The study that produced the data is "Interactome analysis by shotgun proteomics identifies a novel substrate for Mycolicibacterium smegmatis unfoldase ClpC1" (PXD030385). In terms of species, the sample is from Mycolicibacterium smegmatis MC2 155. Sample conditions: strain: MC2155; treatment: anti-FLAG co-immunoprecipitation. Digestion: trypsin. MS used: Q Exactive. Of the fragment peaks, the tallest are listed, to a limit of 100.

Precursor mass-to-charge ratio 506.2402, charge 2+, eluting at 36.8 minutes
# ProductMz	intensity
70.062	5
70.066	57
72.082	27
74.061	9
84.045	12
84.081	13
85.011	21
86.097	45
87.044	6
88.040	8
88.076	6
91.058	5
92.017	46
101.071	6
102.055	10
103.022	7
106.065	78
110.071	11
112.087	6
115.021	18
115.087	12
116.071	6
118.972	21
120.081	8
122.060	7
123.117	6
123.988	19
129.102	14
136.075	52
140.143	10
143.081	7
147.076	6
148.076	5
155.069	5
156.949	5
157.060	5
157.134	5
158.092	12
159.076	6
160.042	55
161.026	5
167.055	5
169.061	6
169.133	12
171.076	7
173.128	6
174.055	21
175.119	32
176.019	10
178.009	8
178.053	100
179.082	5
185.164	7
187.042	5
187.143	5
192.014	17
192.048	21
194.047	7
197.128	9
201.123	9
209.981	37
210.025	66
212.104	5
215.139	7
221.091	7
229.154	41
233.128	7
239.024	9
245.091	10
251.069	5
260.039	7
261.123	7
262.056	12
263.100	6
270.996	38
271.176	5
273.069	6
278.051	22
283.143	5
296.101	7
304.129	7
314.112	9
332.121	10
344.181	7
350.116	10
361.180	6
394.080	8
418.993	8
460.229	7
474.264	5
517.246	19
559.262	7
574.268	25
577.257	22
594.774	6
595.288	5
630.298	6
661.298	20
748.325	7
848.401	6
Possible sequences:
* YGTLSEGER, probability 90%
Modifications: none
Mass error: -1.0 ppm
Share of listed intensity explained: 15%
Backbone bonds with an ion: 5 of 8
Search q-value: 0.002
Source protein: ABC-type molybdenum transport system, ATPase component (MSMEG_1046, A0QRA5)
Location: 152-160
Measured neutral mass: 1010.466 Da
Residues the ladder does not order: T3-L4, S5-E6, G7-E8
Identified fragments: 175.119 y_1; 361.180 y_3; 577.257 y_5; 848.401 y_8; 221.091 b_2; 158.092 y_1-NH3; 304.129 b_3-H2O; 74.061 T immonium; 84.045 E-H2O immonium; 86.097 L/I immonium; 102.055 E immonium; 112.087 R-NH3 immonium; 136.075 Y immonium